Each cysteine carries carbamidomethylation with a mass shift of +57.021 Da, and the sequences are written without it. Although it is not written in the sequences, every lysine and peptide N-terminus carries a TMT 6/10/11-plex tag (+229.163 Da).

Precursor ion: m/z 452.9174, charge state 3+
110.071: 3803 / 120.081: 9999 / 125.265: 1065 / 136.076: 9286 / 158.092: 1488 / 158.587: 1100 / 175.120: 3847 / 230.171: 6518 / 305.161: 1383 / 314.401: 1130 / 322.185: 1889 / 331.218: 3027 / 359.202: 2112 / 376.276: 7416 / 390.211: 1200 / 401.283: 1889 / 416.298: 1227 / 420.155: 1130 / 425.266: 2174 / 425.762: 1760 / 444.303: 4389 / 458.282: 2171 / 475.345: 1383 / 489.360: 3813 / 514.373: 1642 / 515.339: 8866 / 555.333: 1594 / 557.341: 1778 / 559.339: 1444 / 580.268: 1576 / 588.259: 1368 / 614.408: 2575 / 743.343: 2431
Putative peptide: TIAVYEEFR, probability 99%
Monoisotopic mass: 1355.7288 Da | Precursor error: +1.2 ppm | Matched intensity: 58% | Bond coverage: 7 of 8 | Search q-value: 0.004 | Observed mass: 1355.730 Da
Ion assignments:
120.081,imm(F)
136.076,imm(Y)
515.339,b3
230.171,tag ion
444.303,b2
175.120,y1
331.218,b1
614.408,b4
743.343,y5
322.185,y2
580.268,y4
158.092,y1-NH3
305.161,y2-NH3

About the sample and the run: Source species: Homo sapiens. Conditions of this sample: material: vitreous humor. Peptides were generated by digestion with trypsin. Spectra were recorded on Orbitrap Exploris 480 using HCD fragmentation.